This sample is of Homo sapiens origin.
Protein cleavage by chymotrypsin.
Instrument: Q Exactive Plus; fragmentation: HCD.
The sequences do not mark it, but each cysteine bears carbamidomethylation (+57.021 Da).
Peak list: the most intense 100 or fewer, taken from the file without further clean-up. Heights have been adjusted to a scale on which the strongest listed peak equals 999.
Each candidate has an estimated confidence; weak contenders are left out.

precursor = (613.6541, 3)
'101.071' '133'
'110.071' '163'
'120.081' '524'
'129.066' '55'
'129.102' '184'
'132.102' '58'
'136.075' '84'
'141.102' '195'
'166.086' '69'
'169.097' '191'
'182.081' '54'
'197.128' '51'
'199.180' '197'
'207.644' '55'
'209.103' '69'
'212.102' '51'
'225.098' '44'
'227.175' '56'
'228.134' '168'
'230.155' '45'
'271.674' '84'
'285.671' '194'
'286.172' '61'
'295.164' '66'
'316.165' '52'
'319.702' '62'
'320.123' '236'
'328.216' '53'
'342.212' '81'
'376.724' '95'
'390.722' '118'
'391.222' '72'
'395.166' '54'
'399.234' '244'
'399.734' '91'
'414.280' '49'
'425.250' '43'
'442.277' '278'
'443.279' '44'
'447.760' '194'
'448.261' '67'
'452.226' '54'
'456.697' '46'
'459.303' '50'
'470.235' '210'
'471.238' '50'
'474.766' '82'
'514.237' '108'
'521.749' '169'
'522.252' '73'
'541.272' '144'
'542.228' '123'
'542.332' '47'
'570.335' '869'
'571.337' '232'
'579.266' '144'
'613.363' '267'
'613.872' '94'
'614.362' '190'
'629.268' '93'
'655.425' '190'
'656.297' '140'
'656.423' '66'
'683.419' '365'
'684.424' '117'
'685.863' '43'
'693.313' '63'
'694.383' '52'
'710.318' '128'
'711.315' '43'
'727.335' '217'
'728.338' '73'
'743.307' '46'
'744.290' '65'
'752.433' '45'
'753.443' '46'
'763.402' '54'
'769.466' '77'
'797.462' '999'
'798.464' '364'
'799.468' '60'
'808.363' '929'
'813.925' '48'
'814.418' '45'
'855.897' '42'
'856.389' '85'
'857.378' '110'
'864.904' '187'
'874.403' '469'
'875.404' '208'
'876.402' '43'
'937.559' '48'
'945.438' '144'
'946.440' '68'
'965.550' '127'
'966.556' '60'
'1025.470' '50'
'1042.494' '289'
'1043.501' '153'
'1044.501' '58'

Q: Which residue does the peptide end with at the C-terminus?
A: Leucine or isoleucine, L/I.

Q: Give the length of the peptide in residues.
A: A total of 17 residues.

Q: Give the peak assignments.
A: 132.102 [y1 +L], 470.235 [y4 +HSN], 541.272 [y5 +A], 656.297 [y6 +D], 727.335 [y7 +A], 874.403 [y8 +F], 945.438 [y9 +A], 1042.494 [y10 +P], 521.749 [y10²⁺], 442.277 [b4], 570.335 [b5 +Q], 285.671 [b5²⁺], 683.419 [b6 +I], 342.212 [b6²⁺], 797.462 [b7 +N], 399.234 [b7²⁺], 447.760 [b8²⁺ +P], 965.550 [b9 +A], 228.134 [y2-H2O], 452.226 [y4-H2O], 856.389 [y8-H2O], 857.378 [y8-NH3], 1025.470 [y10-NH3], 425.250 [b4-NH3], 390.722 [b7-NH3²⁺], 474.766 [b9-NH3²⁺], 414.280 [a4], 655.425 [a6], 769.466 [a7], 937.559 [a9], 141.102 [PA-CO internal], 169.097 [PA internal], 209.103 [AH internal], 212.102 [NP internal], 225.098 [HS internal], 316.165 [PAF internal], 395.166 [ADAH internal], 101.071 [Q immonium], 110.071 [H immonium], 120.081 [F immonium], 286.172 [b5²⁺+i], 391.222 [b7-NH3²⁺+i], 399.734 [b7²⁺+i], 443.279 [b4+i], 448.261 [b8²⁺+i], 471.238 [y4+i], 522.252 [y10²⁺+i], 571.337 [b5+i], 656.423 [a6+i], 684.424 [b6+i], 728.338 [y7+i], 798.464 [b7+i], 799.468 [b7+2i], 875.404 [y8+i], 876.402 [y8+2i], 946.440 [y9+i], 966.556 [b9+i], 1043.501 [y10+i], 1044.501 [y10+2i]

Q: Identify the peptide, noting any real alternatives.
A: TRAIQINPAFADAHSNL
Match probability: 99%